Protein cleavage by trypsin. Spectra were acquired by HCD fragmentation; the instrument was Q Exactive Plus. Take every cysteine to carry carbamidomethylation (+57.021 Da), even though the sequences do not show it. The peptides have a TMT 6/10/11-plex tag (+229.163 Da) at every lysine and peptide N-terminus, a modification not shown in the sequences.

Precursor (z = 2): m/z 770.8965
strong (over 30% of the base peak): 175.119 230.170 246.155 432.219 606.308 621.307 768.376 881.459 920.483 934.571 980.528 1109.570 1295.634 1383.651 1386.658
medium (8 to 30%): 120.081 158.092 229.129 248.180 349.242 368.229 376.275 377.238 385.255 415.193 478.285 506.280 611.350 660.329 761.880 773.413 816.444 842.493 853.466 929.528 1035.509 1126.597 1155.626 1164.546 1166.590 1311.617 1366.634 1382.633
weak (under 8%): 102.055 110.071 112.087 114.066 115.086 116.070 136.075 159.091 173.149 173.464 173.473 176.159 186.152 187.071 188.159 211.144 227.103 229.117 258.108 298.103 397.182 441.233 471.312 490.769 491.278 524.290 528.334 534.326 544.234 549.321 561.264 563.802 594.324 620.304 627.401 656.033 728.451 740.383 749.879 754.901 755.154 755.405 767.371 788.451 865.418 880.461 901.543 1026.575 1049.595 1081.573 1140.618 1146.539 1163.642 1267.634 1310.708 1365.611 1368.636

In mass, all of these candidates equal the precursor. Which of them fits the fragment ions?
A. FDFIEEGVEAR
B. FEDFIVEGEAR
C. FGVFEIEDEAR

B

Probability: 99%
Explained peaks: 175.119 (y1); 246.155 (y2); 432.219 (y4); 561.264 (y5); 660.329 (y6); 773.413 (y7); 920.483 (y8); 1035.509 (y9); 1164.546 (y10); 377.238 (b1); 506.280 (b2); 621.307 (b3); 768.376 (b4); 881.459 (b5); 980.528 (b6); 1109.570 (b7); 1166.590 (b8); 1295.634 (b9); 158.092 (y1-NH3); 229.129 (y2-NH3); 415.193 (y4-NH3); 544.234 (y5-NH3); 755.405 (y7-H2O); 1146.539 (y10-H2O); 349.242 (a1); 478.285 (a2); 740.383 (a4); 853.466 (a5); 1081.573 (a7); 1267.634 (a9); 187.071 (int. EG); 229.117 (int. VE); 258.108 (int. GEA); 102.055 (E immonium); 112.087 (R-NH3 immonium); 120.081 (F immonium); 230.170 (intact tag)